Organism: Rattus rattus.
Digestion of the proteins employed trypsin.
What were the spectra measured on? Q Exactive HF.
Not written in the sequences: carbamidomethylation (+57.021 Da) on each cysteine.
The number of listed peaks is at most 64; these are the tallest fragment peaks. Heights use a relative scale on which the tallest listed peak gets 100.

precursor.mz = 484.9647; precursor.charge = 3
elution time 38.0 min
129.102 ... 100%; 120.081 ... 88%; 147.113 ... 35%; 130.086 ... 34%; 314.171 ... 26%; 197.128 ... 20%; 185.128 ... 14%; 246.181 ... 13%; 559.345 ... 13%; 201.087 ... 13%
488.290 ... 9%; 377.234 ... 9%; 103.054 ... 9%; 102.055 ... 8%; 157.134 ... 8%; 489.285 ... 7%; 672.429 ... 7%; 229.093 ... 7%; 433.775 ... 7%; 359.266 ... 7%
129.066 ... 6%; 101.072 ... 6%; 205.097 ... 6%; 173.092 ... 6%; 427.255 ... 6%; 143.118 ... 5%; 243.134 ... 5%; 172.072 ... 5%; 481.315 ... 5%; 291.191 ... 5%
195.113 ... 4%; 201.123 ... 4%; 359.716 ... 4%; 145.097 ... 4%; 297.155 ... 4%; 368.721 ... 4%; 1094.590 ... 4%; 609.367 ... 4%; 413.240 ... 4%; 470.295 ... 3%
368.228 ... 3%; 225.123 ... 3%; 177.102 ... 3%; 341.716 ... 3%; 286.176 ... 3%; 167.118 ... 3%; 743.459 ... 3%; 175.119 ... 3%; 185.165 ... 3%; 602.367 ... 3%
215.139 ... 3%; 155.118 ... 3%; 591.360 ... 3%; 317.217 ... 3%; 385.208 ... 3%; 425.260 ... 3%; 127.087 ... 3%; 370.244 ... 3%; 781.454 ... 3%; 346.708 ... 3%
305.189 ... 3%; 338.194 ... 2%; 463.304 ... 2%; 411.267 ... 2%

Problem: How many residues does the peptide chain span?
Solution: It has 13 residues.

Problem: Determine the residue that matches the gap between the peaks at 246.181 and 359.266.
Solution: The peaks are 113.085 apart, matching leucine or isoleucine (L/I) with residue mass 113.084.

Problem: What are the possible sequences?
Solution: [Gln->pyro-Glu]-QIKKQTALAELVK
Est. probability: 99%
Alternative assignments: -

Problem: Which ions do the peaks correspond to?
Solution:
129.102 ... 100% y_1-H2O; 120.081 ... 88% ?; 147.113 ... 35% y_1; 130.086 ... 34% y_1-NH3; 314.171 ... 26% internal LAE; 197.128 ... 20% a_2; 185.128 ... 14% ?; 246.181 ... 13% y_2; 559.345 ... 13% y_5; 201.087 ... 13% ?
488.290 ... 9% ?; 377.234 ... 9% ?; 103.054 ... 9% ?; 102.055 ... 8% immonium E; 157.134 ... 8% ?; 489.285 ... 7% ?; 672.429 ... 7% y_6; 229.093 ... 7% ?; 433.775 ... 7% ?; 359.266 ... 7% y_3
129.066 ... 6% ?; 101.072 ... 6% immonium Q; 205.097 ... 6% ?; 173.092 ... 6% ?; 427.255 ... 6% internal LAEL; 143.118 ... 5% ?; 243.134 ... 5% ?; 172.072 ... 5% ?; 481.315 ... 5% b_4; 291.191 ... 5% ?
195.113 ... 4% ?; 201.123 ... 4% ?; 359.716 ... 4% ?; 145.097 ... 4% ?; 297.155 ... 4% ?; 368.721 ... 4% ?; 1094.590 ... 4% ?; 609.367 ... 4% b_5; 413.240 ... 4% internal AELV; 470.295 ... 3% y_4-H2O
368.228 ... 3% ?; 225.123 ... 3% b_2; 177.102 ... 3% ?; 341.716 ... 3% ?; 286.176 ... 3% internal TAL; 167.118 ... 3% ?; 743.459 ... 3% y_7; 175.119 ... 3% ?; 185.165 ... 3% ?; 602.367 ... 3% ?
215.139 ... 3% ?; 155.118 ... 3% ?; 591.360 ... 3% b_5-H2O; 317.217 ... 3% ?; 385.208 ... 3% internal ALAE; 425.260 ... 3% ?; 127.087 ... 3% ?; 370.244 ... 3% ?; 781.454 ... 3% b_7; 346.708 ... 3% b_6-H2O^2
305.189 ... 3% b_5^2; 338.194 ... 2% ?; 463.304 ... 2% b_4-H2O; 411.267 ... 2% ?

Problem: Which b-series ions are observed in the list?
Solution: b2, b4, b5 and b7.